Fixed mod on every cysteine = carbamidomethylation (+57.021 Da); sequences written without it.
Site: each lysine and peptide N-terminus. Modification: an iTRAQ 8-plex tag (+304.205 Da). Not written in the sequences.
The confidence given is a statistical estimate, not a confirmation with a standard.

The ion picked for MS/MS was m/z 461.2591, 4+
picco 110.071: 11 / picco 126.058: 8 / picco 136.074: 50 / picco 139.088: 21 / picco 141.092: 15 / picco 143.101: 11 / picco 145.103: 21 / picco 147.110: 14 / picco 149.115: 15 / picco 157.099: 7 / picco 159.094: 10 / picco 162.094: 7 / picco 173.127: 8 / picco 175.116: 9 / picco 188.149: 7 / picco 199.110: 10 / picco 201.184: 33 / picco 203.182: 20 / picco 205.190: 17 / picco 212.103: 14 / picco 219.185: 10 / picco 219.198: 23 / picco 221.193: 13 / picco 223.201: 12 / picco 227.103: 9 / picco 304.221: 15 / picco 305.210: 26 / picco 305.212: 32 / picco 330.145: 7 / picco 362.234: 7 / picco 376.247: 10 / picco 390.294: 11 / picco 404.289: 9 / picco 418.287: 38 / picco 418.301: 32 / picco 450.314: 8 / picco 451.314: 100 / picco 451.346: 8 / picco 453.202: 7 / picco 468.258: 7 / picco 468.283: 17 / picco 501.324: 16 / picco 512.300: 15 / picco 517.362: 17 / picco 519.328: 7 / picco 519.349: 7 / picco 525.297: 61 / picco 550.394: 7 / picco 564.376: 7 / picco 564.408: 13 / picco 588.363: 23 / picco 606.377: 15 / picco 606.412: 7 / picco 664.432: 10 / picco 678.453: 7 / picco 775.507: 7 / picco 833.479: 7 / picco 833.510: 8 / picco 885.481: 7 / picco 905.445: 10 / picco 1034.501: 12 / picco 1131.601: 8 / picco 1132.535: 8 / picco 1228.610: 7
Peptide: LVPPPEETYSLHR
How sure: almost certain, 99%
Modified residues: only the fixed ones; Formula: C77[13C]7H132N21[15N]O24; Theoretical neutral mass: 1840.9990 Da; Error: +4.5 ppm; Intensity explained: 8%; Bond coverage: 4 of 12; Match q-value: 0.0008; Source protein: Atypical kinase COQ8A, mitochondrial (COQ8A, A0ABI7WZK6)
Ion assignments:
ion	m/z
imm H	110.07
b1	418.30
y4	512.30
y8	1034.50
y10	1228.61

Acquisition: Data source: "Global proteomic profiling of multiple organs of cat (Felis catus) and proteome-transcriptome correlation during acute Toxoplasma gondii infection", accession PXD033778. The sample originates from Felis catus. Experimental condition: time: 7 days post-infection. The peptides result from digestion with trypsin. Tandem mass spectra were obtained on TripleTOF 5600.